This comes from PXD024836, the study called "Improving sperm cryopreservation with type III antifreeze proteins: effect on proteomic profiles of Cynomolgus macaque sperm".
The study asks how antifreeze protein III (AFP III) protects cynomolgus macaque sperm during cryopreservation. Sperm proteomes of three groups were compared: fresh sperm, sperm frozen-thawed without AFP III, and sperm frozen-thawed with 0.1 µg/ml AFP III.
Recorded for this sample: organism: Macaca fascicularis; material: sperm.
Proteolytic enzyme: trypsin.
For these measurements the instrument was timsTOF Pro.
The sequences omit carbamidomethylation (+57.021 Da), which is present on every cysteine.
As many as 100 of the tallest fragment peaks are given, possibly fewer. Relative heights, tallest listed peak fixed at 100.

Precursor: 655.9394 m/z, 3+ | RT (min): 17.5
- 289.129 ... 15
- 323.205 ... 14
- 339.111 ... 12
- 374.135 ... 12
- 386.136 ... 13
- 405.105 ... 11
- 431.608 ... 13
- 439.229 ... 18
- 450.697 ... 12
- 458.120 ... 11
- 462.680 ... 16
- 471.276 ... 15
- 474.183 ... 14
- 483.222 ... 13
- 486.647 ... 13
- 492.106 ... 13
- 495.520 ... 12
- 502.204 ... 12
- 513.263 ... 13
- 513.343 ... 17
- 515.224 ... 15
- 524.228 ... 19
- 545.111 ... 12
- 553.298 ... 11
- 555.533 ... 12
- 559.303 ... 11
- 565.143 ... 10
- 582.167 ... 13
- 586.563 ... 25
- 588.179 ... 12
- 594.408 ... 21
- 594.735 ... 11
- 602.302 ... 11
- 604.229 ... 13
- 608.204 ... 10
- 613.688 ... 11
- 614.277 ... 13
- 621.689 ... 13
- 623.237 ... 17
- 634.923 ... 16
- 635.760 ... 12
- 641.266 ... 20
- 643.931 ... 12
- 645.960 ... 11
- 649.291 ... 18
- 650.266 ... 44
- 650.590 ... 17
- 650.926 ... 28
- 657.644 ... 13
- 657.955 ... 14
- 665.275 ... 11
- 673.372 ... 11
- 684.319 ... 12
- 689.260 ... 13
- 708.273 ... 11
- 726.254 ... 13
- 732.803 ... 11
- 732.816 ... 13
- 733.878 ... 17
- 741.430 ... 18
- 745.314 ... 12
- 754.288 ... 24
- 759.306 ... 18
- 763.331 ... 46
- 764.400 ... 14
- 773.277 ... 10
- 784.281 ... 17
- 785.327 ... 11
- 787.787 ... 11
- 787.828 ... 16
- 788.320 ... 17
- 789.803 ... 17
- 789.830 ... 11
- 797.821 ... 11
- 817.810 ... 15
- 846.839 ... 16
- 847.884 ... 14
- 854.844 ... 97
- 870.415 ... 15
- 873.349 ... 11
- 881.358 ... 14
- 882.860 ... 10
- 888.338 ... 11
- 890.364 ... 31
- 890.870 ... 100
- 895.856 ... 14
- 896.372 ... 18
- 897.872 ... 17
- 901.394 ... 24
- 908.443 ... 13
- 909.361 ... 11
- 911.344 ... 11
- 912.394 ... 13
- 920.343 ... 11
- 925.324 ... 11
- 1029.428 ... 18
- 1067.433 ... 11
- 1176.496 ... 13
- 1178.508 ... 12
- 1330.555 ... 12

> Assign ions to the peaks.
649.291 → y5+
763.331 → y6+ +N
450.697 → y7++ +H
1029.428 → y8+ +E
515.224 → y8++
1176.496 → y9+ +F
732.816 → y11++ +CK
854.844 → y13++ +DE
890.364 → y14++ +A
745.314 → y6-H2O+
788.320 → y12-H2O++
881.358 → y14-H2O++
773.277 → b6-NH3+
920.343 → b7-NH3+
787.787 → b12-NH3++
650.266 → p-NH3+++
405.105 → internal DEC
502.204 → internal NNCL

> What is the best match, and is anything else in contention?
WADECKFEHNNCLDK - 0.99

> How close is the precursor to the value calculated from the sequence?
Theory gives m/z 655.9455; the error is then -9.2 ppm.